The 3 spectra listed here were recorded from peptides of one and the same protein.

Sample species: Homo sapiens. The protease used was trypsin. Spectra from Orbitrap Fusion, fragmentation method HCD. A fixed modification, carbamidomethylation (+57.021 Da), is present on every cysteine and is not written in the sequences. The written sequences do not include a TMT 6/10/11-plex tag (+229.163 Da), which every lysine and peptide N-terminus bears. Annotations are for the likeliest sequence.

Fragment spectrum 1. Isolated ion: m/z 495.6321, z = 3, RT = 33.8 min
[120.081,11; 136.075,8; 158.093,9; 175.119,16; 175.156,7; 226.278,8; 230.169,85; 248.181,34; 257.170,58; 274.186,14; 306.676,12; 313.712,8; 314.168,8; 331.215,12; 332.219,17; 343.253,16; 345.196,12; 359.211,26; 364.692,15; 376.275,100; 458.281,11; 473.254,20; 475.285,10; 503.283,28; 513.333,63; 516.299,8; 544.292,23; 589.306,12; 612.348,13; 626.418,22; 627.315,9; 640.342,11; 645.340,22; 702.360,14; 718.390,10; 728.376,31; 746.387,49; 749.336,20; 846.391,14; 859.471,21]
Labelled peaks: 376.275 -> y1 +K, 513.333 -> y2 +H, 257.170 -> y2^2, 626.418 -> y3 +L, 313.712 -> y3^2, 359.211 -> b1 +E, 473.254 -> b2 +N, 544.292 -> b3 +A, 645.340 -> b4 +T, 746.387 -> b5 +T, 859.471 -> b6 +L, 728.376 -> b5-18, 331.215 -> a1, 516.299 -> a3, 718.390 -> a5, 230.169 -> intact tag
Top hit: ENATTLLHK
Confidence: 99%

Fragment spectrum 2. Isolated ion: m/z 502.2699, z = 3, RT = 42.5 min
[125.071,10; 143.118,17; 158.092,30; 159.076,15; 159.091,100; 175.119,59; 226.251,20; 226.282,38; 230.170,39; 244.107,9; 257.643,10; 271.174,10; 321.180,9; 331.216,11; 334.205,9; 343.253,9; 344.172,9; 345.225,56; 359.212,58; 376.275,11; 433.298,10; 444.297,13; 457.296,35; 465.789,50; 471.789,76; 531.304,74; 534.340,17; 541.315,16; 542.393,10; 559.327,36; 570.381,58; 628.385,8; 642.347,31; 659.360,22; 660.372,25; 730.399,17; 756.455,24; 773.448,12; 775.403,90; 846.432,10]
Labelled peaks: 175.119 -> y1 +R, 345.225 -> y3 +GI, 531.304 -> y4 +W, 659.360 -> y5 +Q, 730.399 -> y6 +A, 359.212 -> b1 +E, 559.327 -> b3 +LS, 660.372 -> b4 +T, 775.403 -> b5 +D, 846.432 -> b6 +A, 158.092 -> y1-17, 271.174 -> y2-17, 257.643 -> y4-17^2, 541.315 -> b3-18, 331.216 -> a1, 444.297 -> a2, 244.107 -> int(WG), 159.091 -> imm. W, 230.170 -> intact tag
Top hit: ELSTDAQWGIR
Confidence: 99%

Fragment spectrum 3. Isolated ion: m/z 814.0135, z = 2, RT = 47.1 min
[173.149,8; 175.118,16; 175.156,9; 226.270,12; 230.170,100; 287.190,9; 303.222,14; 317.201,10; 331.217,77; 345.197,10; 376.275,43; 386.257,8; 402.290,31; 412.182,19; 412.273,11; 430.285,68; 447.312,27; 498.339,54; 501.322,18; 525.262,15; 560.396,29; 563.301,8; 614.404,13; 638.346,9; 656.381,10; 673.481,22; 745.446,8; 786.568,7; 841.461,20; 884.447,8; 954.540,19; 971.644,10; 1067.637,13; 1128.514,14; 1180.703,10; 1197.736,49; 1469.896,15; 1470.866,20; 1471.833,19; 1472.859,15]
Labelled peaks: 376.275 -> y1 +K, 447.312 -> y2 +A, 560.396 -> y3 +L, 673.481 -> y4 +I, 786.568 -> y5 +I, 971.644 -> y7 +GQ, 1197.736 -> y9 +PE, 331.217 -> b1 +T, 430.285 -> b2 +V, 656.381 -> b4 +PE, 841.461 -> b6 +GQ, 954.540 -> b7 +I, 1067.637 -> b8 +I, 1180.703 -> b9 +L, 412.273 -> b2-18, 303.222 -> a1, 402.290 -> a2, 412.182 -> int(PEGQ), 525.262 -> int(PEGQI), 638.346 -> int(PEGQII), 230.170 -> intact tag
Top hit: TVPEGQIILAK
Confidence: 99%

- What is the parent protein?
  Kinetochore-associated protein 1 (KNTC1, P50748).